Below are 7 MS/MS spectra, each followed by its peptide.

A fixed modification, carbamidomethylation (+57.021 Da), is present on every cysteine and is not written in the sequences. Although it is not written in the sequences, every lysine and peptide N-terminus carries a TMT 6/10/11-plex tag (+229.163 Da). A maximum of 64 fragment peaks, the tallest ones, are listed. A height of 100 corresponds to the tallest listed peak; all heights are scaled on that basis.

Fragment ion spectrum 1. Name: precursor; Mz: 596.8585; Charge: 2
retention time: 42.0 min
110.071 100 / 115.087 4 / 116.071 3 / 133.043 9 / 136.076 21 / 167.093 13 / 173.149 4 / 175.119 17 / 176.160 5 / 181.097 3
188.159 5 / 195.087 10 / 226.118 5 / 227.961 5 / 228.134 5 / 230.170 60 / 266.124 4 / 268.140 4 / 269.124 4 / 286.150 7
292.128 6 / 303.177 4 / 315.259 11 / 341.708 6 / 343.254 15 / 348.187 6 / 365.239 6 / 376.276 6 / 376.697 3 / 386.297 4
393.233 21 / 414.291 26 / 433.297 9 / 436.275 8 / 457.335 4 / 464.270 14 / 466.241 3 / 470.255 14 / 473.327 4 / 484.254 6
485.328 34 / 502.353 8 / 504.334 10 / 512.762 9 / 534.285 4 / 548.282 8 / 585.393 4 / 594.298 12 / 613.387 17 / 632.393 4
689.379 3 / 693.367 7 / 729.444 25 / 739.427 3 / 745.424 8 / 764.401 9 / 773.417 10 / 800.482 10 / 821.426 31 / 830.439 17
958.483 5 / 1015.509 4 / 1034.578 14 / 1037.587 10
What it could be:
1. YAPQAGK, very strong, 99%
Calculated monoisotopic mass: 1191.7018 Da; Precursor error: +0.6 ppm; Bonds covered: 6 of 6; Measured neutral mass: 1191.702 Da
Annotation: 230.170 = tag ion | 729.444 = y5 | 136.076 = imm(Y) | 393.233 = b1 | 464.270 = b2 | 800.482 = y6 | 504.334 = y3 | 433.297 = y2 | 436.275 = a2 | 376.276 = y1 | 365.239 = a1 | 632.393 = y4 | 689.379 = b4

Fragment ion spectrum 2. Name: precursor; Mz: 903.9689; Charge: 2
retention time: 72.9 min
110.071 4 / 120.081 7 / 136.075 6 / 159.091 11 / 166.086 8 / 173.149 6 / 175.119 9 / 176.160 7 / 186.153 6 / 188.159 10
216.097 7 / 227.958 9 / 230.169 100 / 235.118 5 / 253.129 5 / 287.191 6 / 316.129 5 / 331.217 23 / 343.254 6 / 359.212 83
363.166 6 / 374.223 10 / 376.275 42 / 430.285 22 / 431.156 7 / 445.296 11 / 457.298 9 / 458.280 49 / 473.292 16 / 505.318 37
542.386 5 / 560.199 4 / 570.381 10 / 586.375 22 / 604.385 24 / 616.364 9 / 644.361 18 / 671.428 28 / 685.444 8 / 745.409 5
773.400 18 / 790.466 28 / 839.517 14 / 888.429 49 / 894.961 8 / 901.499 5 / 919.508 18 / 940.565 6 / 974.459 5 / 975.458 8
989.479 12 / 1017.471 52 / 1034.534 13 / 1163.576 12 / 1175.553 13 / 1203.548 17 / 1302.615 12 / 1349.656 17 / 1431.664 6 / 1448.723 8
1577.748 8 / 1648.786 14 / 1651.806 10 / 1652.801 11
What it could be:
1. EVWEDEWVEK, very strong, 99%
Calculated monoisotopic mass: 1805.9242 Da; Precursor error: -0.5 ppm; Bonds covered: 9 of 9; Measured neutral mass: 1805.923 Da
Annotation: 230.169 = tag ion | 359.212 = b1 | 1017.471 = b6 | 888.429 = b5 | 458.280 = b2 | 376.275 = y1 | 505.318 = y2 | 790.466 = y4 | 604.385 = y3 | 331.217 = a1 | 430.285 = a2 | 586.375 = y3-H2O | 644.361 = b3 | 919.508 = y5 | 773.400 = b4 | 1203.548 = b7 | 1349.656 = y8 | 1175.553 = a7 | 1034.534 = y6 | 1163.576 = y7 | 1302.615 = b8 | 989.479 = a6 | 159.091 = imm(W) | 616.364 = a3 | 1448.723 = y9 | 894.961 = precursor-H2O++ | 431.156 = internal-WED | 1431.664 = b9 | 901.499 = y5-H2O | 745.409 = a4 | 316.129 = internal-WE | 560.199 = internal-WEDE

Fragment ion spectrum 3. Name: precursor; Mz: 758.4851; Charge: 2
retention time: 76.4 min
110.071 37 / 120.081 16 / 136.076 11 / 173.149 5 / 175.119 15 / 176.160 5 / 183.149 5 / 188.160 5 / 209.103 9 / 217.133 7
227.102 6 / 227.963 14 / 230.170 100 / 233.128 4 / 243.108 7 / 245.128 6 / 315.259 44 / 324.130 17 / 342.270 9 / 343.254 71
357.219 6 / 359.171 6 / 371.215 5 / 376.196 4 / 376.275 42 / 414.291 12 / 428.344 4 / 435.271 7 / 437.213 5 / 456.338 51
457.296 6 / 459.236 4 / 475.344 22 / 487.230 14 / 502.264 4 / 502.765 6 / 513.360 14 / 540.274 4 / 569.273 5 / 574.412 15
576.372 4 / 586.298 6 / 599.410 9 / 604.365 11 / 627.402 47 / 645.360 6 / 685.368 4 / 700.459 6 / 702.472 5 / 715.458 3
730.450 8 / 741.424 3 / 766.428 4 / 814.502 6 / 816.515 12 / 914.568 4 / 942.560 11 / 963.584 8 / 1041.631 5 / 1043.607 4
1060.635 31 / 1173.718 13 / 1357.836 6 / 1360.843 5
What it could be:
1. ILPFNQVVK, very strong, 99%
Calculated monoisotopic mass: 1514.9590 Da; Precursor error: -2.2 ppm; Bonds covered: 8 of 8; Measured neutral mass: 1514.956 Da
Annotation: 230.170 = tag ion | 343.254 = b1 | 456.338 = b2 | 315.259 = a1 | 376.275 = y1 | 1060.635 = y7 | 475.344 = y2 | 120.081 = imm(F) | 574.412 = y3 | 487.230 = internal-PFNQ | 1173.718 = y8 | 816.515 = y5 | 942.560 = b6 | 963.584 = y6 | 217.133 = internal-PF-CO | 243.108 = internal-NQ | 586.298 = internal-PFNQV | 359.171 = internal-PFN | 814.502 = b5 | 700.459 = b4 | 245.128 = internal-PF | 702.472 = y4 | 1041.631 = b7 | 914.568 = a6 | 1043.607 = y7-NH3 | 428.344 = a2 | 685.368 = internal-PFNQVV

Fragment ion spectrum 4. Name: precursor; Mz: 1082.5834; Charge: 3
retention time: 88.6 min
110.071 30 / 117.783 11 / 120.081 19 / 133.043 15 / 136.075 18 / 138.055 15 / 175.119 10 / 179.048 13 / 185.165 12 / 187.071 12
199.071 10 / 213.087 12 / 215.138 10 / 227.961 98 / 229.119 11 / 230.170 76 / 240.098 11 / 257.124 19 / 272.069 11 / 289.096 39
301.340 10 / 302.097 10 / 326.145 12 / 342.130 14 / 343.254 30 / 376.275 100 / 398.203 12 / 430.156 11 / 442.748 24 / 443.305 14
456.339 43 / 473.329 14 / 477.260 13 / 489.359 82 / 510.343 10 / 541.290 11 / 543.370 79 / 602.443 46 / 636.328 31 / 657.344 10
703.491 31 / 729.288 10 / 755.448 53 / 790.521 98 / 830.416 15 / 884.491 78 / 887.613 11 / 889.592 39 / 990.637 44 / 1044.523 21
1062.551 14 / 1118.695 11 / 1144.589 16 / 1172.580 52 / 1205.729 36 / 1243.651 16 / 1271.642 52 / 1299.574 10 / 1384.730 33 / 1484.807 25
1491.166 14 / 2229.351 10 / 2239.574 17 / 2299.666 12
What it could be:
1. LISPDECQVIVDGEQQSQTVSTLLK, very strong, 99%
Calculated monoisotopic mass: 3244.7267 Da; Precursor error: +0.5 ppm; Bonds covered: 18 of 24; Measured neutral mass: 3244.728 Da
Annotation: 376.275 = y1 | 790.521 = y5 | 489.359 = y2 | 543.370 = b3 | 884.491 = b6 | 230.170 = tag ion | 755.448 = b5 | 1271.642 = b9 | 1172.580 = b8 | 602.443 = y3 | 990.637 = y7 | 456.339 = b2 | 889.592 = y6 | 289.096 = internal-CQ | 1205.729 = y9 | 1384.730 = b10 | 703.491 = y4 | 343.254 = b1 | 1044.523 = b7 | 257.124 = internal-QQ | 1243.651 = a9 | 1144.589 = a8 | 133.043 = imm(C(cam)) | 342.130 = internal-PDE | 213.087 = internal-PD | 187.071 = internal-GE | 1118.695 = y8 | 430.156 = internal-DGEQ | 215.138 = internal-TL | 302.097 = internal-DGE | 729.288 = internal-PDECQV

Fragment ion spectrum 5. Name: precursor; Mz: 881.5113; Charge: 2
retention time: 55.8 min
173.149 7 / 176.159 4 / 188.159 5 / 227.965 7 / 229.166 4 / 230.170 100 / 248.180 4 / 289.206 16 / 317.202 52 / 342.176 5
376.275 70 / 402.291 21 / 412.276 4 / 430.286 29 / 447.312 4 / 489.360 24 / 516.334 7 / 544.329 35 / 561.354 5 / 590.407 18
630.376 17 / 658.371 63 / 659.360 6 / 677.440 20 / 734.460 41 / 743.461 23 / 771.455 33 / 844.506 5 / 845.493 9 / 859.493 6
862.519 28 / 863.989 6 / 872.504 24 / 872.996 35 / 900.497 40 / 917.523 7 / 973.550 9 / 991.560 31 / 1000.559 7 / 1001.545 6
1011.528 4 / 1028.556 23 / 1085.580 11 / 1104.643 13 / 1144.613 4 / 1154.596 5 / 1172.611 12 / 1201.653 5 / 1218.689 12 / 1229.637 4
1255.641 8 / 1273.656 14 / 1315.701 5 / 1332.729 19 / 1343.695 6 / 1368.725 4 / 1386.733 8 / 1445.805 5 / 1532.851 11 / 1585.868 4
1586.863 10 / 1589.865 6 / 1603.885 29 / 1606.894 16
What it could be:
1. SINNLEQGSTIK, very strong, 99%
Calculated monoisotopic mass: 1761.0038 Da; Precursor error: +2.4 ppm; Bonds covered: 11 of 11; Measured neutral mass: 1761.008 Da
Annotation: 230.170 = tag ion | 376.275 = y1 | 658.371 = b4 | 317.202 = b1 | 734.460 = y5 | 900.497 = b6 | 544.329 = b3 | 872.996 = precursor-NH3++ | 771.455 = b5 | 991.560 = y7 | 430.286 = b2 | 862.519 = y6 | 489.360 = y2 | 872.504 = precursor-H2O++ | 1028.556 = b7 | 743.461 = a5 | 402.291 = a2 | 677.440 = y4 | 1332.729 = y10 | 590.407 = y3 | 630.376 = a4 | 289.206 = a1 | 1273.656 = b10 | 1104.643 = y8 | 1218.689 = y9 | 1172.611 = b9 | 1085.580 = b8 | 973.550 = y7-H2O | 845.493 = y6-NH3 | 1386.733 = b11 | 1255.641 = b10-H2O | 516.334 = a3 | 1000.559 = a7 | 1445.805 = y11 | 342.176 = internal-INN | 1315.701 = y10-NH3 | 844.506 = y6-H2O | 1154.596 = b9-H2O | 1201.653 = y9-NH3 | 1368.725 = b11-H2O | 1144.613 = a9 | 1011.528 = b7-NH3 | 412.276 = b2-H2O

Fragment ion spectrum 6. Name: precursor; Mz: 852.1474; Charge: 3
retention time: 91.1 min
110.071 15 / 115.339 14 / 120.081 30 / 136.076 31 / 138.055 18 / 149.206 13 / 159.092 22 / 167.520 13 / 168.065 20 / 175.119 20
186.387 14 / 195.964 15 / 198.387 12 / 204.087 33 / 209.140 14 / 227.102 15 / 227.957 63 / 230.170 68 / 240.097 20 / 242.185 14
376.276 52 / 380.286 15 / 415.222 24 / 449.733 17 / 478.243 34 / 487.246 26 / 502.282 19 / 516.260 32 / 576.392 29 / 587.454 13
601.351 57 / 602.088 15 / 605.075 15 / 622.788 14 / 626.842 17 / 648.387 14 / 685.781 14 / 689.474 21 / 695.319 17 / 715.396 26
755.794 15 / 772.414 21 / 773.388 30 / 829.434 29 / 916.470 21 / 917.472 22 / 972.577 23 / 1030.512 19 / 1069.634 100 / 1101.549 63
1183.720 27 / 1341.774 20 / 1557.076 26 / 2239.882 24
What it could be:
1. SNAVNGGSGGAISALPSTLAQLALR, strong, 90%
Calculated monoisotopic mass: 2553.4078 Da; Precursor error: +4.9 ppm; Bonds covered: 11 of 24; Measured neutral mass: 2553.420 Da
Annotation: 1069.634 = y10 | 230.170 = tag ion | 1101.549 = b11 | 601.351 = b4 | 829.434 = b7 | 715.396 = b5 | 972.577 = y9 | 917.472 = b8 isotope | 772.414 = b6 | 916.470 = b8 | 175.119 = y1 | 1030.512 = b10 | 502.282 = b3

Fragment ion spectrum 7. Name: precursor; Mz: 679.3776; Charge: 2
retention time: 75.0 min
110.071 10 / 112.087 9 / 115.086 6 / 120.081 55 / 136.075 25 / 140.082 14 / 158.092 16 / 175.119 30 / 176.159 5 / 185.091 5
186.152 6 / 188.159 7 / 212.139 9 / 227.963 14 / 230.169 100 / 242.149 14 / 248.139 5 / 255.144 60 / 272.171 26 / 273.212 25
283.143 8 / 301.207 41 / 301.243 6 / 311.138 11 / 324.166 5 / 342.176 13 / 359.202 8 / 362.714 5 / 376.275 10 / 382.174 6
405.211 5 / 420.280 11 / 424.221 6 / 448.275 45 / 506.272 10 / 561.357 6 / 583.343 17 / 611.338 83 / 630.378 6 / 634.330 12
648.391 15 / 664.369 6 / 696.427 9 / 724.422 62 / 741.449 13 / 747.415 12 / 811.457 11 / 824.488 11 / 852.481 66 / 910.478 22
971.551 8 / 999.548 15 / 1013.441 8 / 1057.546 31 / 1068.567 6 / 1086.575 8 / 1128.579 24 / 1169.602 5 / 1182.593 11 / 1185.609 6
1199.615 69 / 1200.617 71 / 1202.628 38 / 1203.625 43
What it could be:
1. AFYLQFSPR, very strong, 99%
Calculated monoisotopic mass: 1356.7393 Da; Precursor error: +1.0 ppm; Bonds covered: 8 of 8; Measured neutral mass: 1356.741 Da
Annotation: 230.169 = tag ion | 611.338 = b3 | 852.481 = b5 | 724.422 = b4 | 255.144 = y2-NH3 | 120.081 = imm(F) | 448.275 = b2 | 301.207 = b1 | 1057.546 = y8 | 175.119 = y1 | 272.171 = y2 | 136.075 = imm(Y) | 273.212 = a1 | 910.478 = y7 | 583.343 = a3 | 158.092 = y1-NH3 | 999.548 = b6 | 242.149 = internal-LQ | 342.176 = y3-NH3 | 747.415 = y6 | 634.330 = y5 | 824.488 = a5 | 311.138 = internal-FY | 420.280 = a2 | 506.272 = y4 | 696.427 = a4 | 112.087 = imm(R-NH3) | 1086.575 = b7 | 283.143 = internal-FY-CO | 359.202 = y3 | 971.551 = a6 | 424.221 = internal-FYL | 1068.567 = b7-H2O | 185.091 = internal-SP | 405.211 = internal-YLQ

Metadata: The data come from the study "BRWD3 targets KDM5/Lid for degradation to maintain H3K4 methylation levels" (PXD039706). The sample was taken from Drosophila melanogaster. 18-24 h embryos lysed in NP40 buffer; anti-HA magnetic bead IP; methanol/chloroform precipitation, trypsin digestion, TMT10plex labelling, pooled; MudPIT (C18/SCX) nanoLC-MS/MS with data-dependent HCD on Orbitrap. Sample details: material: embryos; time: 18-24 h after egg laying; extract: anti-HA immunoprecipitation; mixed conditions: BRWD3-HA IP and Oregon-R control IP, 3 replicates each. The sample was digested using trypsin. Mass spectrometer: Orbitrap Fusion. Fragmentation method: HCD.